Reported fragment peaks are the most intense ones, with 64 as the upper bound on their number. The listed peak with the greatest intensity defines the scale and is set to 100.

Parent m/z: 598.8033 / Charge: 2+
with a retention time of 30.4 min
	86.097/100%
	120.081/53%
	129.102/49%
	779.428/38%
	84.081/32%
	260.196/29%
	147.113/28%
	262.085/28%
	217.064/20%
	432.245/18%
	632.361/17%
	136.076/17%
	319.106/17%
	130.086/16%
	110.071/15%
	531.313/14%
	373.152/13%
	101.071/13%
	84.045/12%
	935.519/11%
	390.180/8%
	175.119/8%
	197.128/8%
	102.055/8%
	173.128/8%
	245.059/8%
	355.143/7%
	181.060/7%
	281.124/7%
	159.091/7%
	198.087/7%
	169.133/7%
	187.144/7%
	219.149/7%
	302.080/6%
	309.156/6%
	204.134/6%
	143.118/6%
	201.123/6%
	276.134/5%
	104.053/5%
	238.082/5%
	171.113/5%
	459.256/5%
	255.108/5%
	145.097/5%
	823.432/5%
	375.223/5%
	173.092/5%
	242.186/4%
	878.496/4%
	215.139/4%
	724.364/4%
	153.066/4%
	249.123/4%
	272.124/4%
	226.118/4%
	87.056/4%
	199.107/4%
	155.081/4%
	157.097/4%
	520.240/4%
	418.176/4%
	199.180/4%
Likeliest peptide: M[Oxidation]NGVFTVGDLK, confident, 99%
Molecular formula: C52H85N13O17S; Error: +1.1 ppm; Matched intensity: 69%; Bond coverage: 9 of 10; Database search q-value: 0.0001
Ion assignments:
mz,ion
86.097,immonium L/I
120.081,immonium F
129.102,y1-H2O
779.428,y7
84.081,immonium K-NH3
260.196,y2
147.113,y1
262.085,b2
432.245,y4
632.361,y6
319.106,b3
130.086,y1-NH3
531.313,y5
935.519,y9
390.180,a4
173.128,int(TV-CO)
245.059,b2-NH3
198.087,b2-CH4SO
302.080,b3-NH3
201.123,int(TV)
104.053,immonium M
459.256,y9-H2O²⁺
255.108,b3-CH4SO
375.223,y3
242.186,y2-H2O
878.496,y8
249.123,int(FT)
272.124,int(VGD)
87.056,immonium N
157.097,int(GV)
418.176,b4

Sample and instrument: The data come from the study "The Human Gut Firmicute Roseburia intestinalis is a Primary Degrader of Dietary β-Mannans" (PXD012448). Sampled organism(s): Roseburia intestinalis L1-82. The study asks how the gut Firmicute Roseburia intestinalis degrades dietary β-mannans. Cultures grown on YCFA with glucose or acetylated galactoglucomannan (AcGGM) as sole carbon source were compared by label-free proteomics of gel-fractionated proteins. Sample details: strain: L1-82; genome: PRJNA30005; medium: YCFA with 0.5% glucose; time: mid-exponential phase. Peptides were generated by digestion with trypsin. MS/MS on Q Exactive, fragmentation by HCD.